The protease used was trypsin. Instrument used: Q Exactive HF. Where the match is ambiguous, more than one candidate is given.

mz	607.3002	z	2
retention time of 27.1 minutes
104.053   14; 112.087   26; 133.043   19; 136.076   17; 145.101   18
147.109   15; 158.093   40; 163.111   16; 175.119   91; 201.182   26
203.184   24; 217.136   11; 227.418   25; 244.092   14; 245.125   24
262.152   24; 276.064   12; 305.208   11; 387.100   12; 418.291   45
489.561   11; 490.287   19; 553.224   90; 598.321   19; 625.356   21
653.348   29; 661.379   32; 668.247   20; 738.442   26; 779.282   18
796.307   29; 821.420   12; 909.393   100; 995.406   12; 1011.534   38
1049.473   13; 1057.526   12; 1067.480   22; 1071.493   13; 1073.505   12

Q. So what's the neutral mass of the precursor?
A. From (m/z − 1.00728) × 2 we get 1212.586 Da.

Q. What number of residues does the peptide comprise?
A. The peptide is 7 residues long.

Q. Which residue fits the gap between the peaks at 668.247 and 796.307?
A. Spacing 128.060 -> glutamine (Q), residue mass 128.059.

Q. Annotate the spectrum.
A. 175.119 = y1; 553.224 = y4; 418.291 = b1; 158.093 = y1-NH3; 661.379 = b3; 796.307 = y6; 112.087 = imm(R-NH3); 262.152 = y2; 245.125 = y2-NH3; 668.247 = y5; 133.043 = imm(C(cam)); 779.282 = y6-NH3; 104.053 = imm(M); 244.092 = QD internal; 821.420 = b4; 276.064 = DC(cam) internal

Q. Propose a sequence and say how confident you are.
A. (itraq8)-LQDC(cam)MSR
Conf.: 99%

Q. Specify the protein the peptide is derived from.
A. Exosome complex component RRP43 (A0A8C2PIQ5), residues 307 to 313; the same sequence is also encoded elsewhere (other genes: 3).

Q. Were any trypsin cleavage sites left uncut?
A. None.

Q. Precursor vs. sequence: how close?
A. Expected m/z 607.3022; deviation -3.2 ppm.